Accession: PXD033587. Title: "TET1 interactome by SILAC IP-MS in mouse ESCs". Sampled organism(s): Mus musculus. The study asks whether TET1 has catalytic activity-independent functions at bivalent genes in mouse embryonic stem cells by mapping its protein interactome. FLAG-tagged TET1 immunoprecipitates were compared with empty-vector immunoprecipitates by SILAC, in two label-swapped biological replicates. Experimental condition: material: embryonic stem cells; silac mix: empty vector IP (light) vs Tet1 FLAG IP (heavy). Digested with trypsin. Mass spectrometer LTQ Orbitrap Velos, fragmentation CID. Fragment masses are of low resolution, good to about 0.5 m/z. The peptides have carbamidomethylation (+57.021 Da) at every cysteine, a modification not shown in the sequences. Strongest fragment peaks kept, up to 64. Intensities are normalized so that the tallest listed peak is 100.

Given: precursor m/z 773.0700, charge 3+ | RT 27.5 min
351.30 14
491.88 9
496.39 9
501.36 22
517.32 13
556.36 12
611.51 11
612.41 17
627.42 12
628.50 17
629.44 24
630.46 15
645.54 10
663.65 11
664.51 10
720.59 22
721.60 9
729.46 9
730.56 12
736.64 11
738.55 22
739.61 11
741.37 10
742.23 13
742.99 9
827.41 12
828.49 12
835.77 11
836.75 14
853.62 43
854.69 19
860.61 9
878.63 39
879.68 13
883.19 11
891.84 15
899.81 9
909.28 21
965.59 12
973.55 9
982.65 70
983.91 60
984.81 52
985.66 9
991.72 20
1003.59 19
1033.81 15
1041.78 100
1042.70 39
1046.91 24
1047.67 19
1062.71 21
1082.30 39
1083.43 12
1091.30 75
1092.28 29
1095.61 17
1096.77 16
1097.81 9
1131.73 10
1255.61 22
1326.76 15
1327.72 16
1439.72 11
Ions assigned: 501.36 (y4+); 629.44 (y5+); 853.62 (y7+); 491.88 (y8++); 1095.61 (y9+); 1255.61 (y10+); 628.50 (y10++); 1326.76 (y11+); 1439.72 (y12+); 720.59 (y12++); 827.41 (y14++); 891.84 (y15++); 983.91 (y17++); 1041.78 (y18++); 1091.30 (y19++); 351.30 (b3+); 878.63 (b8+); 991.72 (b9+); 496.39 (b9++); 1062.71 (b10+); 909.28 (b16++); 1046.91 (b18++); 1082.30 (b19++); 965.59 (y8-NH3+); 860.61 (b8-H2O+); 973.55 (b17-H2O++ or b9-H2O+); 982.65 (y8+ or b17++); 854.69 (y7+ 13C); 879.68 (b8+ 13C)
Likeliest peptide: K[+8.0142]VDGQQTIIACIESHQFQAK[+8.0142] (0.99)
Calculated monoisotopic mass: 2316.1867 Da; Precursor error: +0.6 ppm; Matched intensity: 60%; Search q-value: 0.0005; Neutral mass: 2316.188 Da; Order not fixed by the main ion series: G4-Q5, T7-I8, S14-H15, F17-Q18